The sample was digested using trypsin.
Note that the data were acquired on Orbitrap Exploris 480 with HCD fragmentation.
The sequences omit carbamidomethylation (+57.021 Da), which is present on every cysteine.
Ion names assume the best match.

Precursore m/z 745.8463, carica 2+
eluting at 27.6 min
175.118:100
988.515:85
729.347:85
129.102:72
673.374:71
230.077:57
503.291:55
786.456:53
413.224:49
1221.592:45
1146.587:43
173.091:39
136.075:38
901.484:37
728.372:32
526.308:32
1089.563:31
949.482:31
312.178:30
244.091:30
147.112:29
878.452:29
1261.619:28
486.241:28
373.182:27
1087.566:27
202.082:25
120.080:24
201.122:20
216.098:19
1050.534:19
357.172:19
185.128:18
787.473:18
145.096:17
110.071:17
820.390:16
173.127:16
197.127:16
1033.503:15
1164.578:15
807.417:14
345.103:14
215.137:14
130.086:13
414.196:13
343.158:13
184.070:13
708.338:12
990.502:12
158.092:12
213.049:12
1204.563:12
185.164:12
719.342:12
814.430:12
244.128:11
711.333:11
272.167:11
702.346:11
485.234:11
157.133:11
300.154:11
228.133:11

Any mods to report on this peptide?
Negative.

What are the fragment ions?
immonium H at 110.07, immonium F at 120.08, y(1)-NH3 at 158.09, y(1) at 175.12, internal-LT-H2O at 197.13, a(2) at 202.08, b(2)-NH3 at 213.05, internal-LT at 215.14, b(2) at 230.08, y(2) at 312.18, b(3) at 345.10, y(3) at 413.22, y(4) at 526.31, y(5) at 673.37, y(6) at 786.46, y(7) at 901.48, y(8) at 988.52, y(9) at 1089.56, y(10) at 1146.59, y(11) at 1261.62

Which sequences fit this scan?
NDDGTSDIFLTHR
Estimated confidence: almost certain, 99%
Runners-up: -

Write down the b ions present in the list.
b2 and b3.

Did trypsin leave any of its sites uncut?
None present.

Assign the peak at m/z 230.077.
The ion b(2) accounts for m/z 230.077: the first 2 residues (ND), charge 1+.